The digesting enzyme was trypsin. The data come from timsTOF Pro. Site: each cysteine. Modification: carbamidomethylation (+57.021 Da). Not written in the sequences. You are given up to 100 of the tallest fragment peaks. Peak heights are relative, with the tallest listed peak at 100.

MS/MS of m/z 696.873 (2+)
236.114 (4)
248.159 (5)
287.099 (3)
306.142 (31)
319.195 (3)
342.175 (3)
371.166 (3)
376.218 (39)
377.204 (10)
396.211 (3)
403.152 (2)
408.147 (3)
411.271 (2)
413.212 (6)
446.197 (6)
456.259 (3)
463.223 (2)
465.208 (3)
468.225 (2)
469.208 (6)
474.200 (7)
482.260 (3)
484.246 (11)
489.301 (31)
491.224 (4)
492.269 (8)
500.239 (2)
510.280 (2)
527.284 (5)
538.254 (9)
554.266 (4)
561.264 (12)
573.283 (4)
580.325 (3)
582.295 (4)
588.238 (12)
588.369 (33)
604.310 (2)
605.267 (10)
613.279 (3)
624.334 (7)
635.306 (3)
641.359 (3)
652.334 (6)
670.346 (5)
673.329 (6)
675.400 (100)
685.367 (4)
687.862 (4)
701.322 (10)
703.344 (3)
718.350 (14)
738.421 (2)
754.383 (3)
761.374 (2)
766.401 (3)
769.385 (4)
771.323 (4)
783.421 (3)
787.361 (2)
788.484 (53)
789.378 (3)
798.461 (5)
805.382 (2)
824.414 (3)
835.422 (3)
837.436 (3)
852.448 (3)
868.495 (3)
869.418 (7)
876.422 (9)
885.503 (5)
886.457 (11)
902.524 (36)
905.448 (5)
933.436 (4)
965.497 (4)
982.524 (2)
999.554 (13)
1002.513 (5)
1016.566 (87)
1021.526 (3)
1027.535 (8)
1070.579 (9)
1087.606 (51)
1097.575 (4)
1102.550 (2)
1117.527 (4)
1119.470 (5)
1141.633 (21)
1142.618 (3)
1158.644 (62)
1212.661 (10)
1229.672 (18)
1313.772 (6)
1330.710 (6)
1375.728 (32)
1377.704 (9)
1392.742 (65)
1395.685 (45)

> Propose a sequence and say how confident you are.
YAAANNLSVIGATK
How sure: near certain, 99%
Alternatives: nothing close

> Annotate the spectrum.
248.159 [y2]; 306.142 [b3]; 319.195 [y3]; 342.175 [int NNL]; 371.166 [int AANN]; 376.218 [y4]; 413.212 [int ANNL]; 474.200 [b5-NH3]; 489.301 [y5]; 491.224 [b5]; 588.238 [b6-NH3]; 588.369 [y6]; 605.267 [b6]; 675.400 [y7]; 687.862 [prec-H2O++]; 701.322 [b7-NH3]; 718.350 [b7]; 787.361 [b8-H2O]; 788.484 [y8]; 805.382 [b8]; 885.503 [y9-NH3]; 902.524 [y9]; 999.554 [y10-NH3]; 1016.566 [y10]; 1070.579 [y11-NH3]; 1087.606 [y11]; 1158.644 [y12]; 1212.661 [y13-NH3]; 1229.672 [y13]; 1392.742 [prec]